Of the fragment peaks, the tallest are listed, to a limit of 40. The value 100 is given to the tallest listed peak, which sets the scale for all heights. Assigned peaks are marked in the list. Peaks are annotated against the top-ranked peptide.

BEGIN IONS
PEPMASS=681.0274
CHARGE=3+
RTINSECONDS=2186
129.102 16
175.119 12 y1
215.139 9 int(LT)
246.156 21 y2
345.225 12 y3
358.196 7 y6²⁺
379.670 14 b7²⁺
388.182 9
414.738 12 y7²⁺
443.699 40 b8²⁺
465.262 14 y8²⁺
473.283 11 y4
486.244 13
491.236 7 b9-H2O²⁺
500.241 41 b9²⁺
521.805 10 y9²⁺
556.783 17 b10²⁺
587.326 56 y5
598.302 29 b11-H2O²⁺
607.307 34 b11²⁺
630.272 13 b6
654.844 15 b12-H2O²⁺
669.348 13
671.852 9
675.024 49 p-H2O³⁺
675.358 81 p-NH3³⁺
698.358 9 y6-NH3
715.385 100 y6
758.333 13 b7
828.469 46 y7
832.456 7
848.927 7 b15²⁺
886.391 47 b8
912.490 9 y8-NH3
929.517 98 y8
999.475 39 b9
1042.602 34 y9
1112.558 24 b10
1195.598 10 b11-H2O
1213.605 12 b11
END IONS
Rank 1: KEDEGAQQLLTLQNQVAR, probability 99%
Mods: none
Formula: C85H145N27O31
Calculated monoisotopic mass: 2040.0600 Da
Mass error: +0.2 ppm
Order taken from the database: K1-A6

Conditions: Sample conditions: run type: standard. Ions fragmented via HCD. Material: synthetic peptides.